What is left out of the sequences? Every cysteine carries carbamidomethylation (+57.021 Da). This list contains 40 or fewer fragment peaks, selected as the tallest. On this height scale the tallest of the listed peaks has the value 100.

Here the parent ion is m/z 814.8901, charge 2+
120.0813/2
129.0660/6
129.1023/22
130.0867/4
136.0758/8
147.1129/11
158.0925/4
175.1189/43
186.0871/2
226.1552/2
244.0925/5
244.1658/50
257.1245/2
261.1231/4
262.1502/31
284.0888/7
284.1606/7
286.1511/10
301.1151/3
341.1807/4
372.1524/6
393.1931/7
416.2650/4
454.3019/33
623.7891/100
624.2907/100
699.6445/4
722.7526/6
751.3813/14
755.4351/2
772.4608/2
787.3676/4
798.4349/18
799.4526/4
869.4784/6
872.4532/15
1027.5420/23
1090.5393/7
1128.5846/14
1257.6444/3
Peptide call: AGQDETGTASQEPLPK
Confidence: secure
Close rivals: none in contention
Chemical formula: C67H109N19O28; Calculated mass: 1627.7689 Da; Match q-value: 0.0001; Order not fixed by the main ion series: A1-G2, G7-T8, S10-E12, P13-L14
Peak assignments:
y(2) 244.1658
y(4) 454.3019
y(10) 1027.5420
y(1)-H2O 129.1023
y(7) 798.4349
y(11) 1128.5846
y(1) 147.1129
y(8) 869.4784
b(4) 372.1524
b(2) 129.0660
y(1)-NH3 130.0867
GQD internal 301.1151
y(12) 1257.6444
b(3) 257.1245
y(2)-H2O 226.1552

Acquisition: The origin of the sample is Arabidopsis thaliana. Experimental condition: strain: Col-0; material: roots; treatment: naphthyl acetic acid; dose: 5 µM; time: 3 days after treatment (17 days growth); medium: 0.3x Murashige and Skoog, 1% sucrose, liquid; extract: anti-GFP co-immunoprecipitation of crosslinked microsomes. Digest: trypsin. Which instrument? Q Exactive.